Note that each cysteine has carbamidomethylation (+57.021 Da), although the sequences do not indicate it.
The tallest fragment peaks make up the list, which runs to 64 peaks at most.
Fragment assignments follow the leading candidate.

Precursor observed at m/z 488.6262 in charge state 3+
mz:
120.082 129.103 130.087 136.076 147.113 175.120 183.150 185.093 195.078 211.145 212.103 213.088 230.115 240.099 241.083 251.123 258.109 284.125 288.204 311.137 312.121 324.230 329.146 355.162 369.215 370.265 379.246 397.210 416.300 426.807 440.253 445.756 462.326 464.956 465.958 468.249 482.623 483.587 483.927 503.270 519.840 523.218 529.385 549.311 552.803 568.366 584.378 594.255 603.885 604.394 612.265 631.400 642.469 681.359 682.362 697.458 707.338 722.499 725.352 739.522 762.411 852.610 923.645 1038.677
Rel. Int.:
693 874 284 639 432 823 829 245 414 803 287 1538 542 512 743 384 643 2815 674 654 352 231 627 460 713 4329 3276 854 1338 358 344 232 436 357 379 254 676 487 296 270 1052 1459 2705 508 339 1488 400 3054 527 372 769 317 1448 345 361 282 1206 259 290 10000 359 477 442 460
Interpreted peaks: y1 +R (175.120); y2 +I (288.204); y3 +K (416.300); y4 +L (529.385); y5 +L (642.469); y6 +P (739.522); y6^2 (370.265); y7 +L (852.610); y7^2 (426.807); y8 +A (923.645); y8^2 (462.326); y9 +D (1038.677); y9^2 (519.840); y10^2 +P (568.366); y10^3 (379.246); y11^2 +A (603.885); b2 +QE (258.109); b3 +A (329.146); b6 +PDA (612.265); b7 +L (725.352); y6-17 (722.499); b2-18 (240.099); b2-17 (241.083); b3-18 (311.137); b3-17 (312.121); b5-18 (523.218); b6-18 (594.255); b7-18 (707.338); a2 (230.115); prec-18^3 (482.623); int(LP-28) (183.150); int(PD-28) (185.093); int(LP) (211.145); int(PD) (213.088); int(APD) (284.125); int(LPL) (324.230); int(APDA) (355.162); int(PDAL) (397.210)
Shortlist:
* QEAPDALPLLKIR: 99%
PTMs: none
Chemical formula: C66H114N18O19
Monoisotopic mass: 1462.8508 Da
Mass error: +4.1 ppm
Explained intensity: 82%
Source protein: ADP-ribosylation factor-like protein 11 (ARL11, Q969Q4)
Measured neutral mass: 1462.857 Da
Residues whose order the peaks leave open: Q1-E2

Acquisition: The sample comes from Homo sapiens. For digestion, trypsin was used. How were the ions fragmented? By HCD.